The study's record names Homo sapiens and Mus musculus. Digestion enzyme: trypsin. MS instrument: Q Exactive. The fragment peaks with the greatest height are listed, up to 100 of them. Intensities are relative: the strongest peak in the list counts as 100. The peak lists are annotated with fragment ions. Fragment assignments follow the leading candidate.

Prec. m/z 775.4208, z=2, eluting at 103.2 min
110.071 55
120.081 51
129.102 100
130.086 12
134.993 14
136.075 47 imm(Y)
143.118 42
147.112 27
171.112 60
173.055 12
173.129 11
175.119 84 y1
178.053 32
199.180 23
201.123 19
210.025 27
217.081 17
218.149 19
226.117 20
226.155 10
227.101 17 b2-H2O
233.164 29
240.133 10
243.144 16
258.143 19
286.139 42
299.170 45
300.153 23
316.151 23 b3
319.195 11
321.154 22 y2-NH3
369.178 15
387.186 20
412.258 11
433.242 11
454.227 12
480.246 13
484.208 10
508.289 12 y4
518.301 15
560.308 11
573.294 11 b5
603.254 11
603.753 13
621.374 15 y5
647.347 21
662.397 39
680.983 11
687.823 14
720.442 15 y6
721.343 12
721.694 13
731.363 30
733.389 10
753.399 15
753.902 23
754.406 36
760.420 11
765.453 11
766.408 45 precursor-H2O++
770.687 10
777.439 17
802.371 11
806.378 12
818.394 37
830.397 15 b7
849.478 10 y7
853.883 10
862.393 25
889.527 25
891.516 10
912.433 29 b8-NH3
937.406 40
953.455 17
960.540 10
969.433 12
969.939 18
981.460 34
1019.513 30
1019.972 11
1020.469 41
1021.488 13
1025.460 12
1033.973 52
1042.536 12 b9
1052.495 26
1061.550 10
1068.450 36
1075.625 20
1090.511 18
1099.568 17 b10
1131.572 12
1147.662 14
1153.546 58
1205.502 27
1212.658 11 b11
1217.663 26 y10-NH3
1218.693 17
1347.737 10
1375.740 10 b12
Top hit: (ac)-TTATRQEVLGLYR - 99%
Elemental formula: C67H112N20O22
Calculated mass: 1548.8260 Da
Bonds covered: 9 of 12
From protein: LYR motif-containing protein 1 (LYRM1, O43325)
Location: 2-14
Taxon: Homo sapiens
Precursor neutral mass: 1548.827 Da
Likely also present: DGLTDVYNKIHMGSC(cam)AENTAK (3+, m/z 775.36): y1 147.11, b2 173.06, y2 218.15, b3 286.14, y3 319.20, b4 387.19, y4 433.24, y9 937.41, y10 1068.45, y11 1205.50